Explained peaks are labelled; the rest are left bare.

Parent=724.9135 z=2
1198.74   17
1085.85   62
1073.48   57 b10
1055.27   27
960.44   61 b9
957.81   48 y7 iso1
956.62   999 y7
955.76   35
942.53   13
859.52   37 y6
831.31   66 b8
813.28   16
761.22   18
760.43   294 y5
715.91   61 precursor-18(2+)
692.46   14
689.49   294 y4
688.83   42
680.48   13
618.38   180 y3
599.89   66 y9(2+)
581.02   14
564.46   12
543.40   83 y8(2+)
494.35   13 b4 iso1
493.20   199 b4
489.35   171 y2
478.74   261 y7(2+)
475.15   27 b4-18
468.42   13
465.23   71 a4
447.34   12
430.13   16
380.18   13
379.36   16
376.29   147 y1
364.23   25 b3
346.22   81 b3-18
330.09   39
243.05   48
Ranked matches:
1. YSLEPVAAELK[+229.1629], probability 0.99
Molecular formula: C64[13C]4H110N13[15N]O20
Intensity explained: 88%
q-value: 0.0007
Species: Mus musculus
Precursor neutral mass: 1447.812 Da

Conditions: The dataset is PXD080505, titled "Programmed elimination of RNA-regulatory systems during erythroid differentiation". Organisms in this study: Homo sapiens and Mus musculus. Digestion of the proteins employed trypsin. The fragments were produced by CID. Fragment m/z values are accurate only to about 0.5.